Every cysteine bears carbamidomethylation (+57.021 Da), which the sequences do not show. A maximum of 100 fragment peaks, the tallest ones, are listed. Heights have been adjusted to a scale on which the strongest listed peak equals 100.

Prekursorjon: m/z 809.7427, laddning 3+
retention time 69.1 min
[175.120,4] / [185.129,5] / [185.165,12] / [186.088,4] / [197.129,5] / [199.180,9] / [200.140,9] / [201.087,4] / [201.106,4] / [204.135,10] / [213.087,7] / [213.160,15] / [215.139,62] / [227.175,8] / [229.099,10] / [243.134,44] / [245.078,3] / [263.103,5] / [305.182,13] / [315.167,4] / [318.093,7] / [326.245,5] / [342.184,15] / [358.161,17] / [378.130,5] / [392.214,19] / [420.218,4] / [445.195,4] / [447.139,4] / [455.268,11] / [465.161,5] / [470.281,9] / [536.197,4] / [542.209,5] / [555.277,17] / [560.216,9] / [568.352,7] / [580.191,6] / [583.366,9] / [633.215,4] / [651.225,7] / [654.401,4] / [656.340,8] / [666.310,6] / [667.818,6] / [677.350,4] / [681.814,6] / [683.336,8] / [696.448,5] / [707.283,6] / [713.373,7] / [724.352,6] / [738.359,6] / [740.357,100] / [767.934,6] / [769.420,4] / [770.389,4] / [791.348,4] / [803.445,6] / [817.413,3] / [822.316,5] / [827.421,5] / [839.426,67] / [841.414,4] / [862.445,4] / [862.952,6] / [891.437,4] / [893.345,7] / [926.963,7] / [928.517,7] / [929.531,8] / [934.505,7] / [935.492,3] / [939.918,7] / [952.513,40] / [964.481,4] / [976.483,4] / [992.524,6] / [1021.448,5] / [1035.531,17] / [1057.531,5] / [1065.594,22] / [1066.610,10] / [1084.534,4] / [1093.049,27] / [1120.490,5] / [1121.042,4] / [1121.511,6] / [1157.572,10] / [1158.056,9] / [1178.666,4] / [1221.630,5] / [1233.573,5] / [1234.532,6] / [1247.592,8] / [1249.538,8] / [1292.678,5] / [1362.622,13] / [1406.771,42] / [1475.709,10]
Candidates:
#1 LEDSDFDAKPMILLVGQYSTGK, probability 99%
Modifications: none; Calculated monoisotopic mass: 2426.2039 Da; Precursor mass error: +1.0 ppm; Intensity explained: 77%; Bonds covered: 19 of 21; From protein: Achaete scute target 1 (PSYICH_LOCUS4680, A0A9P0CJ58); Location: 47-68; Protein's organism: Psylliodes chrysocephalus; Precursor neutral mass: 2426.206 Da
Assigned peaks:
- 204.135: y2
- 305.182: y3
- 392.214: y4
- 555.277: y5
- 683.336: y6
- 740.357: y7
- 839.426: y8
- 420.218: y8^2
- 952.513: y9
- 1065.594: y10
- 1178.666: y11
- 1406.771: y13
- 767.934: y14^2
- 803.445: y15^2
- 934.505: y17^2
- 1035.531: y19^2
- 1093.049: y20^2
- 1157.572: y21^2
- 243.134: b2
- 358.161: b3
- 445.195: b4
- 560.216: b5
- 707.283: b6
- 822.316: b7
- 893.345: b8
- 1021.448: b9
- 1249.538: b11
- 1362.622: b12
- 681.814: b12^2
- 1475.709: b13
- 738.359: b13^2
- 666.310: y6-17
- 935.492: y9-17
- 1292.678: y12-17
- 1084.534: y20-17^2
- 542.209: b5-18
- 215.139: a2
- 185.165: int LV-28
- 186.088: int GQ
- 199.180: int IL-28
- 200.140: int AK
- 201.106: int PM-28
- 213.160: int LV
- 227.175: int IL
- 229.099: int PM
- 245.078: int ED
- 263.103: int DF
- 315.167: int DAK
- 318.093: int DSD
- 326.245: int LLV
- 342.184: int PMI
- 378.130: int DFD
- 447.139: int EDSD
- 455.268: int PMIL
- 465.161: int DSDF
- 470.281: int KPMI
- 568.352: int PMILL

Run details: The sample was sourced from Psylliodes chrysocephalus. Sample conditions: material: whole body, adult females (pool of 4). Proteolysis was carried out with trypsin. Note that the data were acquired on Q Exactive with HCD fragmentation.